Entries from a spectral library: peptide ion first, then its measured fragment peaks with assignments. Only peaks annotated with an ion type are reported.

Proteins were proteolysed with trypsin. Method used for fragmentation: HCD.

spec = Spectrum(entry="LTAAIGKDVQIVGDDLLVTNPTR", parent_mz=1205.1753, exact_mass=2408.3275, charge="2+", msms=[
    (244.128, 19, "int KD"),
    (268.168, 26, "b3-H2O"),
    (329.220, 30, "a4"),
    (357.214, 86, "b4"),
    (373.221, 30, "y3"),
    (414.237, 15, "int IGKD"),
    (588.312, 30, "y5"),
    (687.389, 22, "y6"),
    (770.440, 41, "b8"),
    (869.509, 35, "b9"),
    (913.550, 28, "y8"),
    (942.008, 17, "y17++"),
    (970.523, 16, "y18++"),
    (1027.069, 24, "y19++"),
    (1028.577, 24, "y9"),
    (1098.114, 17, "y21++"),
    (1110.645, 21, "b11"),
    (1143.619, 16, "y10"),
    (1196.167, 18, "prec-H2O++"),
    (1200.635, 90, "y11"),
    (1209.711, 24, "b12"),
    (1299.687, 100, "y12"),
    (1412.776, 64, "y13"),
    (1523.831, 20, "y14-NH3"),
    (1540.832, 77, "y14"),
    (1639.890, 47, "y15"),
    (1737.902, 14, "y16-NH3"),
    (1754.925, 82, "y16"),
    (1883.052, 18, "y17"),
    (1940.026, 66, "y18")
])
How sure: 99%

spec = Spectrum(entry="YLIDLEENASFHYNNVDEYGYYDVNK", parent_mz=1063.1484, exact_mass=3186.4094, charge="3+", msms=[
    (229.119, 10, "y4-H2O++"),
    (249.160, 100, "a2"),
    (261.156, 25, "y2"),
    (277.155, 61, "b2"),
    (342.206, 11, "int LID"),
    (358.162, 5, "int DLE"),
    (360.225, 10, "y3"),
    (392.184, 8, "y6-H2O++"),
    (471.250, 5, "int IDLE"),
    (475.254, 19, "y4"),
    (499.186, 4, "int GYYD"),
    (505.266, 15, "b4"),
    (638.319, 12, "y5"),
    (801.385, 7, "y6"),
    (858.398, 26, "y7"),
    (1021.477, 8, "y8"),
    (1099.489, 4, "y18++"),
    (1150.518, 8, "y9"),
    (1156.516, 7, "y19++"),
    (1156.996, 6, "b19-NH3++"),
    (1221.027, 6, "y20++"),
    (1265.535, 15, "y10"),
    (1266.555, 10, "b21-H2O++"),
    (1277.007, 5, "y21-NH3++"),
    (1285.557, 9, "y21++"),
    (1342.092, 4, "y22++"),
    (1364.630, 5, "y11"),
    (1399.619, 14, "y23++"),
    (1456.159, 8, "y24++"),
    (1592.725, 8, "y13"),
    (1593.716, 9, "y13 isotope"),
    (1755.771, 8, "y14"),
    (1892.831, 10, "y15")
])
How sure: 99%

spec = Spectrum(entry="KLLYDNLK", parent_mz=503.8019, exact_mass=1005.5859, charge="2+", msms=[
    (129.102, 74, "y1-H2O"),
    (130.087, 11, "y1-NH3"),
    (136.076, 100, "immonium Y"),
    (147.113, 31, "y1"),
    (224.176, 4, "b2-H2O"),
    (260.196, 8, "y2"),
    (374.239, 9, "y3"),
    (393.137, 4, "int YDN"),
    (489.264, 4, "y4"),
    (652.330, 12, "y5"),
    (765.415, 25, "y6"),
    (878.498, 16, "y7")
])
How sure: 99%

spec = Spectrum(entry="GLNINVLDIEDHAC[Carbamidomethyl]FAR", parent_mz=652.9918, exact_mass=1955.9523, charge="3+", msms=[
    (171.113, 82, "b2"),
    (175.120, 34, "y1"),
    (285.157, 93, "b3"),
    (327.202, 24, "int INV"),
    (393.224, 23, "y3"),
    (553.254, 55, "y4"),
    (559.753, 57, "y9++"),
    (608.267, 29, "y10-H2O++"),
    (617.276, 31, "y10++"),
    (624.291, 46, "y5"),
    (673.812, 92, "y11++"),
    (723.343, 35, "y12++"),
    (761.351, 76, "y6"),
    (780.373, 51, "y13++"),
    (876.380, 71, "y7"),
    (1118.521, 76, "y9"),
    (1233.533, 100, "y10"),
    (1346.617, 70, "y11")
])
How sure: 99%

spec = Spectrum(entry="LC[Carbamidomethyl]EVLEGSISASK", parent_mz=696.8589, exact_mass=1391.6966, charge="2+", msms=[
    (147.114, 33, "y1"),
    (173.129, 9, "int SI-CO"),
    (183.113, 23, "int SI-H2O"),
    (185.166, 7, "int VL-CO"),
    (201.124, 18, "int SI"),
    (213.160, 8, "int VL"),
    (229.119, 8, "int EV"),
    (234.144, 13, "y2"),
    (243.136, 7, "int LE"),
    (246.128, 35, "a2"),
    (274.123, 85, "b2"),
    (290.081, 34, "int C[Carbamidomethyl]E"),
    (305.183, 14, "y3"),
    (389.150, 39, "int C[Carbamidomethyl]EV"),
    (392.214, 36, "y4"),
    (403.165, 65, "b3"),
    (474.240, 8, "a4"),
    (502.235, 19, "b4"),
    (505.296, 15, "y5"),
    (592.337, 8, "y6"),
    (649.352, 62, "y7"),
    (760.382, 9, "y8-H2O"),
    (778.397, 59, "y8"),
    (873.463, 7, "y9-H2O"),
    (891.479, 100, "y9"),
    (990.548, 52, "y10"),
    (1101.592, 11, "y11-H2O"),
    (1119.591, 61, "y11"),
    (1279.608, 10, "y12")
])
How sure: 99%